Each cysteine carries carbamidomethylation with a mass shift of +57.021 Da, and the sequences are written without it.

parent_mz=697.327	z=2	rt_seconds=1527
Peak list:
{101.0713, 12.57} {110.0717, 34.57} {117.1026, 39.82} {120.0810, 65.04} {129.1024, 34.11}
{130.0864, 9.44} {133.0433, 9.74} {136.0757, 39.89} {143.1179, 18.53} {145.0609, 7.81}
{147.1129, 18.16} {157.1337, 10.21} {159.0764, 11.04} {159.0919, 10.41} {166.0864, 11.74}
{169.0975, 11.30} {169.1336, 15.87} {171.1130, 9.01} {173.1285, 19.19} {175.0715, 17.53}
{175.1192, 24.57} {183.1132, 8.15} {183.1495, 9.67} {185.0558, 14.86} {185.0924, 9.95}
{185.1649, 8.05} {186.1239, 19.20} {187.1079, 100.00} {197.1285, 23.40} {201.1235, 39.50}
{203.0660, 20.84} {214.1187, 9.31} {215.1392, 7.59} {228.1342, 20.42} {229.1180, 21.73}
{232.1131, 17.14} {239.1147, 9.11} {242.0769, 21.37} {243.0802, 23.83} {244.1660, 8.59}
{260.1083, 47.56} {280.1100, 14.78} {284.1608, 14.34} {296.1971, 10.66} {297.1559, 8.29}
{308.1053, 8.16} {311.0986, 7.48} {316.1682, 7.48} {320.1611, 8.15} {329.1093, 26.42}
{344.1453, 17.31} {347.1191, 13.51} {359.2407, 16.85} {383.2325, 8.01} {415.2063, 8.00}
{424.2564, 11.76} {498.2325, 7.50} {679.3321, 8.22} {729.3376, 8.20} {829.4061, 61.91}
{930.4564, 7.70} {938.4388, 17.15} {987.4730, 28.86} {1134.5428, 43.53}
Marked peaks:
ion	m/z
y1 +R	175.1192
y3 +AL	359.2407
y7	829.4061
y7^2+	415.2063
y8 +T	930.4564
y9 +G	987.4730
y10 +F	1134.5428
b2 +VC	260.1083
a2	232.1131
immonium F	120.0810
immonium C(cam)	133.0433
Proposed peptide: VCFGTPEEDALR, very strong, 99%
PTMs: only the fixed ones; Calculated mass: 1392.6344 Da; Backbone bonds with an ion: 6 of 11; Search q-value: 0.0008; Organism: Saccharomyces cerevisiae; Observed mass: 1392.639 Da; Order not fixed by the main ion series: V1-C2, P6-D9, A10-L11

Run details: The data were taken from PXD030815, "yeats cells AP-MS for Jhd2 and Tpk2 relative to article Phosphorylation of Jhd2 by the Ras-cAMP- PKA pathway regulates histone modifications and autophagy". This sample is of Saccharomyces cerevisiae origin. Sample details: material: affinity-purified protein complexes from cell lysate; medium: YPD rich medium; time: grown to OD600 1.0; extract: anti-FLAG or IgG bead affinity purification, on-bead trypsin digest. enzyme=trypsin. The instrument in this experiment was Q Exactive HF; ions were fragmented by HCD.